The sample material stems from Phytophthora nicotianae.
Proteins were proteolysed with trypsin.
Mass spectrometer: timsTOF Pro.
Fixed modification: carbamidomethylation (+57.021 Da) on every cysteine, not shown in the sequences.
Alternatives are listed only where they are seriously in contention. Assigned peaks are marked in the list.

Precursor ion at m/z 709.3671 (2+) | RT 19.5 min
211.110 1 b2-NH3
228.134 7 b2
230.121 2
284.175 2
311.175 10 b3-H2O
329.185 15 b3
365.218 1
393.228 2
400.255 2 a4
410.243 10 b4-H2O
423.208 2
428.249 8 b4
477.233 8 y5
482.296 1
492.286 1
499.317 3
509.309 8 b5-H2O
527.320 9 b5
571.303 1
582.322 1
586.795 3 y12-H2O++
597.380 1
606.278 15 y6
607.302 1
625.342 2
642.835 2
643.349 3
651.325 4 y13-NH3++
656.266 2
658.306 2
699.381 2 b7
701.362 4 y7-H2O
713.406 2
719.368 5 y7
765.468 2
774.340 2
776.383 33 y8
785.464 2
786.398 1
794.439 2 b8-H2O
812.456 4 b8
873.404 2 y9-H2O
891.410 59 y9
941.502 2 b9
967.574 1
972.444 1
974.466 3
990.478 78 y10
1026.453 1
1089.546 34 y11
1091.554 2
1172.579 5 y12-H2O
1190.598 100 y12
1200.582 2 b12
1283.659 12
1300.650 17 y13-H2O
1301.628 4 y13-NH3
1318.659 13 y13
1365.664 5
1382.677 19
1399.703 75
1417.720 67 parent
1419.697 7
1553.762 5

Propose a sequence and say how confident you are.
VQTVVDGLEGSDAK
Match confidence: 0.99

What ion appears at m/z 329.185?
At m/z 329.185 the ion is b3, which denotes the first 3 residues (VQT), charge 1+.

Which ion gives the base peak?
That's y12 at m/z 1190.598, in other words the last 12 residues (TVVDGLEGSDAK), charge 1+.